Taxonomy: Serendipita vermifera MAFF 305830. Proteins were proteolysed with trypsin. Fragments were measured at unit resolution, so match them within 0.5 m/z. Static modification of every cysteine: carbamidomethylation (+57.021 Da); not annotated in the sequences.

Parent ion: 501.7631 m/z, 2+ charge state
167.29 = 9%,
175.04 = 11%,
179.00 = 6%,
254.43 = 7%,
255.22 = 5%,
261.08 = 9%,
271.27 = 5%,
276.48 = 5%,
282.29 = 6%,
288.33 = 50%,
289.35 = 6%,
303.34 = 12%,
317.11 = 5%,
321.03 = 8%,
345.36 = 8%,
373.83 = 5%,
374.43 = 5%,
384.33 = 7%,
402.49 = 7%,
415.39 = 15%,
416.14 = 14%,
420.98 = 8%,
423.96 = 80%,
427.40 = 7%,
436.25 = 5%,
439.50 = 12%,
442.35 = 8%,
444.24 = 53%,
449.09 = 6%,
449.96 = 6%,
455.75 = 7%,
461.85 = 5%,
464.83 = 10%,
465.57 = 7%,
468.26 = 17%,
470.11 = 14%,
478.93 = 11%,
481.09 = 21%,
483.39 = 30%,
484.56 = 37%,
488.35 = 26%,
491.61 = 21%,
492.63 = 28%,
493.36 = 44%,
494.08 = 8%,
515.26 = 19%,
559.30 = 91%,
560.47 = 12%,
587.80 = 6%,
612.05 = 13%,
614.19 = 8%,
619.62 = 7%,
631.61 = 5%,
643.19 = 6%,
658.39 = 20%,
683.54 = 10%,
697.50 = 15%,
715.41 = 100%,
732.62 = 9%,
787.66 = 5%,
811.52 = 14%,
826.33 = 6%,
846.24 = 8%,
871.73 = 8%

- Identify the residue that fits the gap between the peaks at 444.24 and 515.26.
  gap=71.02; residue=alanine (A); residue mass=71.04

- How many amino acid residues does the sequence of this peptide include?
  Peptide length = 10 residues.

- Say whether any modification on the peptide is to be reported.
  No, none.

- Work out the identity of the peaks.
  y7 (715.41) | y5 (559.30) | y8 2+ (423.96) | b5 (444.24) | b3 (288.33) | p-H2O 2+ (492.63) | y4 (488.35) | y6 (658.39) | b6 (515.26) | y2 (303.34) | y5 13C (560.47) | y1 (175.04) | a4 (317.11)

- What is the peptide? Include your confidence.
  #1 GVMGVANAQR, 0.99